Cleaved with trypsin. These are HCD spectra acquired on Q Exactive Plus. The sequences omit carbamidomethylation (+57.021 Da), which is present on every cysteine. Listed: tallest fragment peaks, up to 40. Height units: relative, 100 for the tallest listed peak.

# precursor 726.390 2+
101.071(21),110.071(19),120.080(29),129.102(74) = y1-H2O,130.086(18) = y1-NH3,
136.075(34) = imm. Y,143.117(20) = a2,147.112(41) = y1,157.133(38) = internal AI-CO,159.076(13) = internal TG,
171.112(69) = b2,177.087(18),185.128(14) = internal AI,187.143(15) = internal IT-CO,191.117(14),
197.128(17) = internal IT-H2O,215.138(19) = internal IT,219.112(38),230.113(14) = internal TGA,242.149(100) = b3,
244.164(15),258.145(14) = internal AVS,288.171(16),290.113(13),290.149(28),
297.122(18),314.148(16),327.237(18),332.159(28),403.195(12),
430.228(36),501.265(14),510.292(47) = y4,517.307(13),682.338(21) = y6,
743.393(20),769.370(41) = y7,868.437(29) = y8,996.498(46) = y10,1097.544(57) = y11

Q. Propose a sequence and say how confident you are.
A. VAAITGAVSGDTYVK [99%]

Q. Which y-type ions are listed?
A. y1, y4, y6, y7, y8, y10 and y11.

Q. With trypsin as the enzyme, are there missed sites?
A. No site was missed.

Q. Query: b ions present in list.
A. b2 and b3.

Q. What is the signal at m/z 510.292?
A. The peak at m/z 510.292 is assigned to y4, which represents the last 4 residues (TYVK), charge 1+.